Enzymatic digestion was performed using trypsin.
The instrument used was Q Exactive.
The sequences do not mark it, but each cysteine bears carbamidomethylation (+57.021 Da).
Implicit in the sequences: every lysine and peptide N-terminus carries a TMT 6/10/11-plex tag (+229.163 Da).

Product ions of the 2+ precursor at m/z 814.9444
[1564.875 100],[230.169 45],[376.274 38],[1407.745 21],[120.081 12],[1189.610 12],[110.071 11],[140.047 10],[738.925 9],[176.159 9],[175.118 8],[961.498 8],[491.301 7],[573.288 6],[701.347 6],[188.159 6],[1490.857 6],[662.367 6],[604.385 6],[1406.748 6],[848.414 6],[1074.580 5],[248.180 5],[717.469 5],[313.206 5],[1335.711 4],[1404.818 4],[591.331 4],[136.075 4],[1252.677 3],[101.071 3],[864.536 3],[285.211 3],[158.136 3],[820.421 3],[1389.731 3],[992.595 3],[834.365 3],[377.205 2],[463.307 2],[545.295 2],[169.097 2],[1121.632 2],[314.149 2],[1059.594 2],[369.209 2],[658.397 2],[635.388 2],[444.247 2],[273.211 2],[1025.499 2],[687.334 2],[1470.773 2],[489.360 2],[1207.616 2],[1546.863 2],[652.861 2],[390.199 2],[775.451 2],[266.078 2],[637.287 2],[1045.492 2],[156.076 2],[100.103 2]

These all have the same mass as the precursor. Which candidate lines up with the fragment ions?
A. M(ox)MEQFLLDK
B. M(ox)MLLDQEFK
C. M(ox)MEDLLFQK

Option A.

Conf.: 0.99
Assignments:
230.169	tag ion
376.274	y1
120.081	imm F
1189.610	b8-CH4SO
961.498	b6-CH4SO
491.301	y2
573.288	b3-CH4SO
701.347	b4-CH4SO
604.385	y3
848.414	b5-CH4SO
1074.580	b7-CH4SO
717.469	y4
1252.677	y8
101.071	imm Q
864.536	y5
992.595	y6
377.205	b1
1121.632	y7
444.247	b2-CH4SO
1025.499	b6
637.287	b3